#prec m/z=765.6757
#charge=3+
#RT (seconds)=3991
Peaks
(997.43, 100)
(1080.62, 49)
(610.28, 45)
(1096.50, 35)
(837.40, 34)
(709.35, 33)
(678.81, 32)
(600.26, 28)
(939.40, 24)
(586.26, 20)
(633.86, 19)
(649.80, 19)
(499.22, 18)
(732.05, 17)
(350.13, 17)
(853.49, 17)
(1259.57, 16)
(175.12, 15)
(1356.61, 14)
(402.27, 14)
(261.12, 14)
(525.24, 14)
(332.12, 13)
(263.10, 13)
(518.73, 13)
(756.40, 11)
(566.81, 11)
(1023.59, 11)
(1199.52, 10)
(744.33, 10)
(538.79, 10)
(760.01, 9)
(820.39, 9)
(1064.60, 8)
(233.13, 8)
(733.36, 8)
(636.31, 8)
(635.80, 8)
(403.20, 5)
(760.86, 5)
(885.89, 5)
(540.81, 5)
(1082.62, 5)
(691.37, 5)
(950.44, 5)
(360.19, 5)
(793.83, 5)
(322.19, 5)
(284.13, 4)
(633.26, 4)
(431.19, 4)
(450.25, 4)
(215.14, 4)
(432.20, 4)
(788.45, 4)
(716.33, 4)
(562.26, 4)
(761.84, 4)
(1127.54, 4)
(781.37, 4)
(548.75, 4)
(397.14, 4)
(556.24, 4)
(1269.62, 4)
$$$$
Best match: [Carbamyl]-DTHKPGEMPYVC[Carbamidomethyl]QVC[Carbamidomethyl]QFR
ID confidence: near certain
Lower-ranked matches: none close
Molecular formula: C97H147N29O30S3
Monoisotopic mass: 2294.0031 Da
Intensity explained: 62%
Cleavages seen: 13 of 17
Protein match: Zinc finger protein 280C (ZNF280C, Q8ND82)
Location: 404-421
Precursor neutral mass: 2294.005 Da
Residues whose order the peaks leave open: D1-H3, P5-E7
Fragment annotation:
- 175.12: y1
- 233.13: int PY-CO
- 261.12: int PY
- 284.13: int PGE
- 322.19: y2
- 360.19: int PYV
- 397.14: b3
- 450.25: y3
- 499.22: y7 2+
- 518.73: b9 2+
- 525.24: b4
- 548.75: y8 2+
- 600.26: b10 2+
- 610.28: y4
- 649.80: b11 2+
- 678.81: y10 2+
- 709.35: y5
- 744.33: y11 2+
- 760.01: prec-NH3 3+
- 793.83: b13 2+
- 820.39: y6-NH3
- 837.40: y6
- 885.89: y14 2+
- 939.40: b8
- 997.43: y7
- 1096.50: y8
- 1199.52: b10
- 1259.57: y9
- 1356.61: y10

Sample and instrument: The biological source of the sample is Homo sapiens. The protease used was trypsin. Fragmented by HCD.